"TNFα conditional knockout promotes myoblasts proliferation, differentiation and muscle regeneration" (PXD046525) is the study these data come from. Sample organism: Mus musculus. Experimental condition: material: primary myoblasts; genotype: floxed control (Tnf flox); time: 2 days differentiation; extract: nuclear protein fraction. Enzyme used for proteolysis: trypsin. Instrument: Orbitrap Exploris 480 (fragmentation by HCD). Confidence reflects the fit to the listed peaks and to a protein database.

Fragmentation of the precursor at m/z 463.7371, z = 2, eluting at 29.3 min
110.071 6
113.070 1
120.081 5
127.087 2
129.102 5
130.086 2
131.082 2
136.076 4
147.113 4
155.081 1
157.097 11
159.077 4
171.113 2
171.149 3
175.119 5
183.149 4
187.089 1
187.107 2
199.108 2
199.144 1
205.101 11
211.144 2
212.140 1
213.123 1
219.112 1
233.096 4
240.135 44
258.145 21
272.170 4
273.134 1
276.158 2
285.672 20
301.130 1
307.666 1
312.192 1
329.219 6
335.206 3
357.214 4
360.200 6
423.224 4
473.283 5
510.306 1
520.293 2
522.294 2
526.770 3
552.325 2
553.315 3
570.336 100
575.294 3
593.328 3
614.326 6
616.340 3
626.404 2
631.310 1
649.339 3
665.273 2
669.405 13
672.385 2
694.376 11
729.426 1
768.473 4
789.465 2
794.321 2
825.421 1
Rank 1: TMTAVFEK (99%)
Mods: none
Molecular formula: C41H67N9O13S
Matched intensity: 19%
Backbone bonds with an ion: 7 of 7
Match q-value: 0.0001
Protein: Protein phosphatase 1 regulatory subunit 21 (Ppp1r21, Q3TDD9)
Protein's organism: Mus musculus
Residues the ladder does not order: none
Assigned peaks:
120.081: imm(F)
129.102: y1-H2O
130.086: y1-NH3
147.113: y1
205.101: a2
233.096: b2
258.145: y2-H2O
276.158: y2
423.224: y3
522.294: y4
593.328: y5
694.376: y6
825.421: y7
Another precursor seems to contribute: ASVVPLGAGR, 2+, precursor 463.78. Ions: b2 159.077, y1 175.119, b4 357.214, y4 360.200, y5 473.283, y6 570.336, y7 669.405, y8 768.473